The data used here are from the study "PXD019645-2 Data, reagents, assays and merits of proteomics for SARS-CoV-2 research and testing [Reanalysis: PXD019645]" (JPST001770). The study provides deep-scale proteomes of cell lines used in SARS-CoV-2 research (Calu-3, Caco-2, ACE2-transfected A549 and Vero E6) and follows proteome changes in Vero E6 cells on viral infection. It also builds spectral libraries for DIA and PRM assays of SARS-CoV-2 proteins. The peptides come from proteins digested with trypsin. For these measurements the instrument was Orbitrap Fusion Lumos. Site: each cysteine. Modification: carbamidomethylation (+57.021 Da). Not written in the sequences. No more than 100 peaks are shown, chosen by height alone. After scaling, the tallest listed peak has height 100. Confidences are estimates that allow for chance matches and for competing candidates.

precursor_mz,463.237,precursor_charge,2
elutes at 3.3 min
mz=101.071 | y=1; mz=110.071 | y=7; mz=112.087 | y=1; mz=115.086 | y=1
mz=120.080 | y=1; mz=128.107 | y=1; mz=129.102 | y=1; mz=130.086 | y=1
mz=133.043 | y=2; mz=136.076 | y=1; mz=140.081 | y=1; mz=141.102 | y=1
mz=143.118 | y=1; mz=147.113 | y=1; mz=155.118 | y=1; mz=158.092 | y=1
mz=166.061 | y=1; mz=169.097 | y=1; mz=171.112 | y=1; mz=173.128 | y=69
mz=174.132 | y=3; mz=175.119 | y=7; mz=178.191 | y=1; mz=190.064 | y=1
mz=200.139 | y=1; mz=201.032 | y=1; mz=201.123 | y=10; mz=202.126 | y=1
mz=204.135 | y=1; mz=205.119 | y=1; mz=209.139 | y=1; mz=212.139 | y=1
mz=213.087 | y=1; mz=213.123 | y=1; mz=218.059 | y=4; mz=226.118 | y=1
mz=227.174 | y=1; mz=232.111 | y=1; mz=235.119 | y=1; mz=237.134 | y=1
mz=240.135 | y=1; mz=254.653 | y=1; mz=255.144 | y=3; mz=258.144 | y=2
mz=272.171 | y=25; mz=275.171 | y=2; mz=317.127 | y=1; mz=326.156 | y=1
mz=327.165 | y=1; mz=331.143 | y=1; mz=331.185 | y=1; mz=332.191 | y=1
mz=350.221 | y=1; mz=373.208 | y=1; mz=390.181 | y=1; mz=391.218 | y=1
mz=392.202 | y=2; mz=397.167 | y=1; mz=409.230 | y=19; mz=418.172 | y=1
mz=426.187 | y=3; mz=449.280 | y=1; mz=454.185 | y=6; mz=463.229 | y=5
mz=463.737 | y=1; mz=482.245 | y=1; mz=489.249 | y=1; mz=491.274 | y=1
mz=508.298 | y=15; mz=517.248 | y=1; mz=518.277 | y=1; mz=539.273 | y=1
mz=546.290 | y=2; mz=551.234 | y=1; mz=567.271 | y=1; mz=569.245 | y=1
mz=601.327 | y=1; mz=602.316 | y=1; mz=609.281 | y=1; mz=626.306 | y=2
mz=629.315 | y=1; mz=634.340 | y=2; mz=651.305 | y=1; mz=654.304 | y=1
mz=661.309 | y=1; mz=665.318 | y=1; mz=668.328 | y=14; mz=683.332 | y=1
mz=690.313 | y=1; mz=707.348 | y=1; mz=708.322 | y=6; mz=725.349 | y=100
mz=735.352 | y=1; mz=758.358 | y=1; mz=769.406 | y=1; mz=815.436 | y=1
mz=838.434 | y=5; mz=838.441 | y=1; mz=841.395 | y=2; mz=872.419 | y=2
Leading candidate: SLGCVHPR, probability 99%
Modifications: only the fixed ones
Formula: C38H64N14O11S
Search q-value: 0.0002
Neutral mass: 924.459 Da
Order not shown by the fragments: none
Explained peaks: Imm-H (110.071), Imm-R-NH3 (112.087), Imm-C(cam) (133.043), int LG-CO (143.118), y1-NH3 (158.092), int LG (171.112), a2 (173.128), a2 iso1 (174.132), y1 (175.119), int GC-CO (190.064), b2 (201.123), b2 iso1 (202.126), int VH-CO (209.139), int GC (218.059), int HP (235.119), int VH (237.134), b3-H2O (240.135), y4++ (254.653), y2-NH3 (255.144), b3 (258.144), y2 (272.171), int GCV (317.127), y5-NH3++ (326.156), int LGC (331.143), a4 (390.181), y3-H2O (391.218), y3-NH3 (392.202), int CVH (397.167), y3 (409.230), b4 (418.172), int GCVH (454.185), a5 (489.249), y4-NH3 (491.274), y4 (508.298), b5 (517.248), a6 (626.306), y5-NH3 (651.305), b6 (654.304), y5 (668.328), y6-NH3 (708.322), y6 (725.349), y7 (838.434)